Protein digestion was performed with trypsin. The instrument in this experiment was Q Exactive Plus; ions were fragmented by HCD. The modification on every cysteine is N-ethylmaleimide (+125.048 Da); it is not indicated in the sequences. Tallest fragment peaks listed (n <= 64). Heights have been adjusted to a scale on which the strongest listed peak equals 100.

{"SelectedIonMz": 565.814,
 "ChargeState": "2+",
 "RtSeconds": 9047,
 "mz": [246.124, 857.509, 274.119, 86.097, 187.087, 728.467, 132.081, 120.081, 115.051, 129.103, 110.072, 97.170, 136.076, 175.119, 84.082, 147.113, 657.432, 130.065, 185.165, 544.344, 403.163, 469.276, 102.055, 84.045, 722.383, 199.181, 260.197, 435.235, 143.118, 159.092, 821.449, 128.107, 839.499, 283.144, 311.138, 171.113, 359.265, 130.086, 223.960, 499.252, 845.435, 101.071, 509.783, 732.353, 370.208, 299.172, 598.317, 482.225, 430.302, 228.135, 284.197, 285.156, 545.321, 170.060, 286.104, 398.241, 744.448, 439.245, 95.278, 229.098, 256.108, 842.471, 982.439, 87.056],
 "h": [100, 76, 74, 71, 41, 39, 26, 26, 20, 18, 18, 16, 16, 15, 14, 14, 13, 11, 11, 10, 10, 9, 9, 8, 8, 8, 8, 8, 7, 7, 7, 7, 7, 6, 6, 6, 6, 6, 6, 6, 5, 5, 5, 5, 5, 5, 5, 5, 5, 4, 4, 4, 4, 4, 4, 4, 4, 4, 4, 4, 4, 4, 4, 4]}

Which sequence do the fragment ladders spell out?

Precursor at m/z 565.814 and 2+, hence neutral mass 1129.613 Da.

For the y series, read from the C-terminus and start from water plus a proton (19.018):
y1 147.113: +128.095 = K
y2 260.197: +113.084 = L/I
y3 359.265: +99.068 = V
y4 430.302: +71.037 = A
y5 544.344: +114.042 = N
y6 657.432: +113.088 = L/I
y7 728.467: +71.035 = A
y8 857.509: +129.042 = E
The whole peptide (MH+) lies 273.11 above the last y ion, matching possibly S + W

Reading the b ions from the N-terminus, with a proton (1.007) as the start:
b2 274.119: +273.112 = possibly S + W
b3 403.163: +129.044 = E

Combined: [273.112 Da]EALNAVLK. These steps give only the mass of each gap. Mass does not tell L from I, so L stands for either.

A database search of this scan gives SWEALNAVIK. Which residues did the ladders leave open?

The gap of 273.112 is SW, calculated 273.111.
The peptide's calculated mass is 1129.613 Da.

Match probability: 0.99
Fragment annotation:
a2 246.124
y8 857.509
b2 274.119
imm L/I 86.097
y7 728.467
y1-H2O 129.103
imm K-NH3 84.082
y1 147.113
y6 657.432
y5 544.344
b3 403.163
imm E 102.055
imm E-H2O 84.045
y2 260.197
AV-CO internal 143.118
imm W 159.092
y8-H2O 839.499
AV internal 171.113
y3 359.265
y1-NH3 130.086
ALNA internal 370.208
ALN internal 299.172
y4 430.302
LN internal 228.135
AVI internal 284.197
NAV internal 285.156
LNAV internal 398.241
b2-H2O 256.108
imm N 87.056